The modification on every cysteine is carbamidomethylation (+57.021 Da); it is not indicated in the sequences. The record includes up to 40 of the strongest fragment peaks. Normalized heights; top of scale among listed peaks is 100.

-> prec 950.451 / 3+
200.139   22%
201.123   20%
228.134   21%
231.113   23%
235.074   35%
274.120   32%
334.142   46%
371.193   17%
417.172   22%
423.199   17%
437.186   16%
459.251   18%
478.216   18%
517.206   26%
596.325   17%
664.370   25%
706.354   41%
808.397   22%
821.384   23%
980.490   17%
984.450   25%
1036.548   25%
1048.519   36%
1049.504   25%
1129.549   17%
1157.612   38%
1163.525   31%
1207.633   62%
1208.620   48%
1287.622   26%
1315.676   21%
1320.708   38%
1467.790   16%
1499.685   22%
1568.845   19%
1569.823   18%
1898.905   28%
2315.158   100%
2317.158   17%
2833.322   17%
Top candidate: QFGSDGYFIRPTVFADVQDEMSIAR [0.90]
Theoretical neutral mass: 2848.3490 Da
Matched intensity: 33%
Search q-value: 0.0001
Species: Schistosoma mansoni
Observed mass: 2848.331 Da
Identified fragments:
2315.158	y20
334.142	int. FAD
706.354	y6
1048.519	y9
1163.525	y10
1287.622	y23^2+
517.206	b5-18
821.384	y7
808.397	b14^2+
1129.549	y19^2+

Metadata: Origin (species): Schistosoma mansoni. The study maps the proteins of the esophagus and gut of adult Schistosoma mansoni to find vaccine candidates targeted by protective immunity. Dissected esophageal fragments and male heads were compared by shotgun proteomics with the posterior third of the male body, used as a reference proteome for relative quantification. Conditions of this sample: material: male head; time: adult, 45 days after mouse infection; sex: male. Proteins were digested with trypsin.